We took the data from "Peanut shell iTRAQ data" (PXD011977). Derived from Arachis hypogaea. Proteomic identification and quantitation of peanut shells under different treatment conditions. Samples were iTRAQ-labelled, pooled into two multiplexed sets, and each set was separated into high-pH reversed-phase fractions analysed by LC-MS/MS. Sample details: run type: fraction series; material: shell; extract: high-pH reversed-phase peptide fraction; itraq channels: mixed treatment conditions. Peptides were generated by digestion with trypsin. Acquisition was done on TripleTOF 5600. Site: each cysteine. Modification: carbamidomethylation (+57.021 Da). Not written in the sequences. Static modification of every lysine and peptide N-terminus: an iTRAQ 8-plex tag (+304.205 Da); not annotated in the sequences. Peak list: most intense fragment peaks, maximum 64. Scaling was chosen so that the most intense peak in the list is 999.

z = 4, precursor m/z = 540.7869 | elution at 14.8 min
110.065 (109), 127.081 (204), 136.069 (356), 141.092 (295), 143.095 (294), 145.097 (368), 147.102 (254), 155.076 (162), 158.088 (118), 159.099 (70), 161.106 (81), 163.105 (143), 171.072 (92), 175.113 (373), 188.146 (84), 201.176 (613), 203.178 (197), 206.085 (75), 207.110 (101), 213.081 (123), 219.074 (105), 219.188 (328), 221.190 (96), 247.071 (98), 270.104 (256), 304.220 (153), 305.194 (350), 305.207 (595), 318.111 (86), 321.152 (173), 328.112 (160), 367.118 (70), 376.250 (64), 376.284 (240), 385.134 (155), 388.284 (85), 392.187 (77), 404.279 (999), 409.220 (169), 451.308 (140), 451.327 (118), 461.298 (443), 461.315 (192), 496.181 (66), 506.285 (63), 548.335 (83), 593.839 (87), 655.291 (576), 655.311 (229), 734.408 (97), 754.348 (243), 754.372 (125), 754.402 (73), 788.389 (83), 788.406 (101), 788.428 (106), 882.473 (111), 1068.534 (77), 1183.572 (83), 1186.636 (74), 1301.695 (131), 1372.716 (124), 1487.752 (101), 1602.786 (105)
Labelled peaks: 404.279: b(1), 655.291: y(5), 461.298: b(2), 754.348: y(6), 376.284: a(1), 321.152: y(2)-NH3, 409.220: y(3), 328.112: int(PDD), 385.134: int(GPDD), 1301.695: y(8), 1372.716: y(9), 1602.786: y(11), 788.406: b(5), 1487.752: y(10), 593.839: y(7)(2+), 318.111: int(DMA), 392.187: y(3)-NH3, 1186.636: y(7)
Shortlist:
1. VGPDDADKVDMAYR (99%)
Molecular formula: C79[13C]14H150N24[15N]2O30S
Monoisotopic mass: 2159.1142 Da
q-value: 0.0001
Neutral mass: 2159.118 Da
Order not shown by the fragments: D10-M11, A12-R14